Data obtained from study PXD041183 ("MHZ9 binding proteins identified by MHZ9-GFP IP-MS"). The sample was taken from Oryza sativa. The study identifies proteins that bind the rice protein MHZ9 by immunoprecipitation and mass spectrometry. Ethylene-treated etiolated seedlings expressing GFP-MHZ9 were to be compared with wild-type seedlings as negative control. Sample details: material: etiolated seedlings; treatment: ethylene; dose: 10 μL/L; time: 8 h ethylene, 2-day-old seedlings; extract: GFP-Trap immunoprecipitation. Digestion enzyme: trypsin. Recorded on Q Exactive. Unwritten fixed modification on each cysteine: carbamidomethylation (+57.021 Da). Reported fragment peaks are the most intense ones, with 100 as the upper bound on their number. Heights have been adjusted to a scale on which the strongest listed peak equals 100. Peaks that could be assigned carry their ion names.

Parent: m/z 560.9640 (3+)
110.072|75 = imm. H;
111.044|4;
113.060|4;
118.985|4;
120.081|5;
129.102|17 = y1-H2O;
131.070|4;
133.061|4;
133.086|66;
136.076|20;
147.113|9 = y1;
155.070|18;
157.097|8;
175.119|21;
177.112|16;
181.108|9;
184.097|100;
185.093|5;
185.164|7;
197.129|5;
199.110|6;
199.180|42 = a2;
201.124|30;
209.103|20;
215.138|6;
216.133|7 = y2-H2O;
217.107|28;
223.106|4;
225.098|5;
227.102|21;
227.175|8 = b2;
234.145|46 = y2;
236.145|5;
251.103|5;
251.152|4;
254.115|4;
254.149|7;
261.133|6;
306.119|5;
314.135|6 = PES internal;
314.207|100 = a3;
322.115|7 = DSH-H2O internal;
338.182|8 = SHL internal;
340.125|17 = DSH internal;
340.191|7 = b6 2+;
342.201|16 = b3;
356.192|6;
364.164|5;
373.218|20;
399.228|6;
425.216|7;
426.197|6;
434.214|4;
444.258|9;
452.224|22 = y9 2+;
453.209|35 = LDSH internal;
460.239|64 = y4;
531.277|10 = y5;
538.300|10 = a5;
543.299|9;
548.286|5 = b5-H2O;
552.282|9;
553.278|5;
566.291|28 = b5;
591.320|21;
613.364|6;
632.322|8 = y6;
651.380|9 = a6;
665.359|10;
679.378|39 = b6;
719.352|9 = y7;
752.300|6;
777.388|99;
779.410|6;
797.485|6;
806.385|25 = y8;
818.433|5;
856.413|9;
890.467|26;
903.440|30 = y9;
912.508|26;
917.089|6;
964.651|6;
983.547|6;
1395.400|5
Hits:
* LLDSHLVPSSTAPESK	0.99
Modifications: none | Chemical formula: C73H121N19O26 | Calculated monoisotopic mass: 1679.8730 Da | Matched intensity: 46% | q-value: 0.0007 | Protein match: 14-3-3-like protein GF14-E (GF14E, Q6EUP4) | Residues: 110-125 | Protein's organism: Oryza sativa | Measured neutral mass: 1679.870 Da | Residues the ladder does not order: S4-H5, P13-E14